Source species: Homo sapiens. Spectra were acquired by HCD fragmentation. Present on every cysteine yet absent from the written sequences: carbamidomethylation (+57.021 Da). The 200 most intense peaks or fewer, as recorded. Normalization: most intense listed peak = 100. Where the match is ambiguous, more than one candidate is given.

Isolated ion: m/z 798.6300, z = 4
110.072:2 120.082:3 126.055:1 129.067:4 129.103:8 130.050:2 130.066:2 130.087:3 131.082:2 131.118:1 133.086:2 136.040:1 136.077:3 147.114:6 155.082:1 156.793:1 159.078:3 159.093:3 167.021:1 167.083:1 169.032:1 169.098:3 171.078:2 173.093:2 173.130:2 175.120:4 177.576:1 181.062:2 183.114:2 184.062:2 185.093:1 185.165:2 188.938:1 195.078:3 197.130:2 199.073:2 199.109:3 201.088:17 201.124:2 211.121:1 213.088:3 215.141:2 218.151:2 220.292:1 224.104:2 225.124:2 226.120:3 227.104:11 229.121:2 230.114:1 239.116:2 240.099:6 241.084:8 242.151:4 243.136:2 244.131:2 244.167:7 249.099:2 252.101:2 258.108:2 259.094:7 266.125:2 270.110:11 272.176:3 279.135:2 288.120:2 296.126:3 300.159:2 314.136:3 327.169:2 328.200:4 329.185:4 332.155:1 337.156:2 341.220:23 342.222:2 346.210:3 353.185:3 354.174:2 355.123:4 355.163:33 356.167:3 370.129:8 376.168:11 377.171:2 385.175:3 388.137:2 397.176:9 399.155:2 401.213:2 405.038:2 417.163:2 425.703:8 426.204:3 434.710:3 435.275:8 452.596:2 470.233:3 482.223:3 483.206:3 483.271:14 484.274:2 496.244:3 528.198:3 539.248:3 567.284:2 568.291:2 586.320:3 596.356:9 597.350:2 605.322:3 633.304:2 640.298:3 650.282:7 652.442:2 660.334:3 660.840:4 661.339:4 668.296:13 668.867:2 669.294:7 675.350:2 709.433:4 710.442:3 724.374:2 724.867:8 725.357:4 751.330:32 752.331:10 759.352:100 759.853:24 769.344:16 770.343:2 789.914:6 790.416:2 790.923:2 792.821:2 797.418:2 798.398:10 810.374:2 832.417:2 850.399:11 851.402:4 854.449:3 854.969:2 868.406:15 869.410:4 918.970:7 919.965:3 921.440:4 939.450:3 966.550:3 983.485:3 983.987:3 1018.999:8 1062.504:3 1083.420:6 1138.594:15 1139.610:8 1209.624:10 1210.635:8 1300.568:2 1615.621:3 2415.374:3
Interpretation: PEQPSETVAESAEEELQQAGDQELLHQAK
Certainty: fairly high, 90%
Monoisotopic mass: 3190.4902 Da; Precursor error: +0.2 ppm; Species: Homo sapiens; Observed mass: 3190.491 Da; Residues the ladder does not order: P1-E2, P4-S5, L16-Q18, G20-D21, Q22-E23
Peak labels:
- immonium H, 110.072
- int. AG, 129.067
- y1-H2O, 129.103
- y1-NH3, 130.087
- int. SA-CO, 131.082
- y1, 147.114
- int. SA, 159.078
- int. PS-H2O, 167.083
- int. AE-CO, 173.093
- int. PS, 185.093
- a2, 199.109
- int. AE, 201.088
- y2-NH3, 201.124
- int. EL-CO, 215.141
- y2, 218.151
- int. EL-H2O, 225.124
- int. QP, 226.120
- b2, 227.104
- int. EQ-CO, 230.114
- int. EQ-H2O, 240.099
- int. EE-H2O, 241.084
- int. LQ, 242.151
- int. EL, 243.136
- int. EQ, 258.108
- int. EE, 259.094
- int. HQ, 266.125
- int. AES-H2O, 270.110
- int. AES, 288.120
- int. PSE-H2O, 296.126
- int. VAE, 300.159
- int. PSE, 314.136
- a3, 327.169
- y3-H2O, 328.200
- y3-NH3, 329.185
- b3-H2O, 337.156
- y3, 346.210
- b3, 355.163
- b3+i, 356.167
- int. EEE-H2O, 370.129
- int. EEE, 388.137
- int. ESAE, 417.163
- y4, 483.271
- y4+i, 484.274
- b5, 539.248
- y5, 596.356
- y11(2+), 605.322
- a6, 640.298
- b6-H2O, 650.282
- y12-H2O(2+), 660.334
- y12-NH3(2+), 660.840
- y12-NH3(2+)+i, 661.339
- b6, 668.296
- b6+i, 669.294
- y6, 709.433
- y6+i, 710.442
- y13-H2O(2+), 724.374
- y13-NH3(2+), 724.867
- b7-H2O, 751.330
- b7-H2O+i, 752.331
- b7, 769.344
- b7+i, 770.343
- y14(2+), 789.914
- y14(2+)+i, 790.416
- y14(2+)+2i, 790.923
- b8-H2O, 850.399
- b8-H2O+i, 851.402
- y15(2+), 854.449
- b8, 868.406
- b8+i, 869.410
- y16(2+), 918.970
- b9-H2O, 921.440
- b9, 939.450
- y8, 966.550
- y17(2+), 983.485
- y17(2+)+i, 983.987
- y18(2+), 1018.999
- y19(2+), 1062.504
- y10, 1138.594
- y11, 1209.624
- y11+i, 1210.635